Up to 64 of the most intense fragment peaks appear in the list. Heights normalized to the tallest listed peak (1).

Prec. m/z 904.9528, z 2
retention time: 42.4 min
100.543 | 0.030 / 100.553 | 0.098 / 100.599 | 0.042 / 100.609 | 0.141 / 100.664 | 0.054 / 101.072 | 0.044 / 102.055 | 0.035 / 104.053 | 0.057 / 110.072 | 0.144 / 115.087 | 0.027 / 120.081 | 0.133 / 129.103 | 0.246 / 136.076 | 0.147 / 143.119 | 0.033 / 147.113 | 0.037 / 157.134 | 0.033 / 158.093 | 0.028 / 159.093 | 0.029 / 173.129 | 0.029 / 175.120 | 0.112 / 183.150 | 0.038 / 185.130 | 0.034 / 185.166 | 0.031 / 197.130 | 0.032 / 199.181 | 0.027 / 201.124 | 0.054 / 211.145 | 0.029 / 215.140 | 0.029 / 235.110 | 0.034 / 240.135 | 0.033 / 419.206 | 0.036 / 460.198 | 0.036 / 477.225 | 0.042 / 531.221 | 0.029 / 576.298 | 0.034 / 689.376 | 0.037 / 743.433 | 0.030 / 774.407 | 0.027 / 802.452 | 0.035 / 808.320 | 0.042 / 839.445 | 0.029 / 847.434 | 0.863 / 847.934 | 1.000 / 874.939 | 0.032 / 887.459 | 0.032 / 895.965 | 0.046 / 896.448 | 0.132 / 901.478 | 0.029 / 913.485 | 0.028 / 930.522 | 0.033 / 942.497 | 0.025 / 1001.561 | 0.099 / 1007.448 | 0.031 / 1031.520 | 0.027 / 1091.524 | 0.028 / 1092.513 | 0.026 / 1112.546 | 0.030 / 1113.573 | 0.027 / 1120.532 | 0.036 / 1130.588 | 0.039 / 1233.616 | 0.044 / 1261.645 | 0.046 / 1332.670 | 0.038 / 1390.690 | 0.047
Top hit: DFREMEAQLLVNMGR, 99%
Mods: none; Elemental formula: C76H125N23O24S2; Precursor mass error: +11.1 ppm; Share of listed intensity explained: 57%; Backbone bonds with an ion: 9 of 14; Species: Nitratidesulfovibrio vulgaris; Order taken from the database: F2-R3, M5-E6, Q8-L9, N12-G14
Identified fragments:
101.07	Imm-Q
102.06	Imm-E
104.05	Imm-M
120.08	Imm-F
158.09	y1-NH3
175.12	y1
235.11	a2
419.21	b3
460.20	y4-NH3
477.23	y4
531.22	b4-NH3
576.30	y5
689.38	y6
847.43	y14++
847.93	y14++ M+1
930.52	y8
1001.56	y9
1113.57	y10-NH3
1261.65	y11
1332.67	b11
1390.69	y12

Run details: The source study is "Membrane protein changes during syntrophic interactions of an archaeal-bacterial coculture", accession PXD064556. Organisms in this study: Nitratidesulfovibrio vulgaris str. Hildenborough and Methanococcus maripaludis S2. Sample conditions: material: whole cells; medium: CCMA medium, anaerobic, 37 °C; time: stationary phase. The protease here was trypsin. Fragment spectra were generated by HCD and measured on Orbitrap Exploris 480.